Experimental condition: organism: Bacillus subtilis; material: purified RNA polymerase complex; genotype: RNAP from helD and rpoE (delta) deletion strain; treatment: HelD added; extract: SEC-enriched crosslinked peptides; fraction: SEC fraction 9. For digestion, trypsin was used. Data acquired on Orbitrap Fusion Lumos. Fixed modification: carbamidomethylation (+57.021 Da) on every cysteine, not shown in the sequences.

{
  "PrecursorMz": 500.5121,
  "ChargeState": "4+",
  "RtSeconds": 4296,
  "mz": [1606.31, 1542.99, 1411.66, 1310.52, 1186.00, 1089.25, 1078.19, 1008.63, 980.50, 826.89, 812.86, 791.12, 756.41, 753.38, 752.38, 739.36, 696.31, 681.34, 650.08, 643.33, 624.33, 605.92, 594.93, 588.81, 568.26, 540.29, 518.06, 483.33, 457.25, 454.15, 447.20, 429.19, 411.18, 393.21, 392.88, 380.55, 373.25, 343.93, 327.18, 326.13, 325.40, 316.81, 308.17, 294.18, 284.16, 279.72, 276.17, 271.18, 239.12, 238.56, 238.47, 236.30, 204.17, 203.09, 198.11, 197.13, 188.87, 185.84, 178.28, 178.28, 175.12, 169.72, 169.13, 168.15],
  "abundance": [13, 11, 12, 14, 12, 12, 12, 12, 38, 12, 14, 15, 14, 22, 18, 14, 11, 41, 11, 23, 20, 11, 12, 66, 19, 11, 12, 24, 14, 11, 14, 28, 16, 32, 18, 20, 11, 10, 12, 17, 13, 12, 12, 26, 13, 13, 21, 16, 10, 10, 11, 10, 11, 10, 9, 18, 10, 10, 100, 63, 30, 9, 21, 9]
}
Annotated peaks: y2-H2O (276.17), internal-PVS (284.16), y2 (294.18), internal-GHI (308.17), b3 (326.13), y9+++ (392.88), y3 (457.25), y8++ (540.29), b5 (568.26), y9++ (588.81), y10++ (624.33), y4 (643.33), b6 (681.34), b7 (752.38), y5 (756.41), y7 (980.50)
Candidate: MGHIELAAPVSHIWYFK
Chance of being right: 99%
Mass error: +0.4 ppm; Matched intensity: 32%; Backbone bonds with an ion: 11 of 16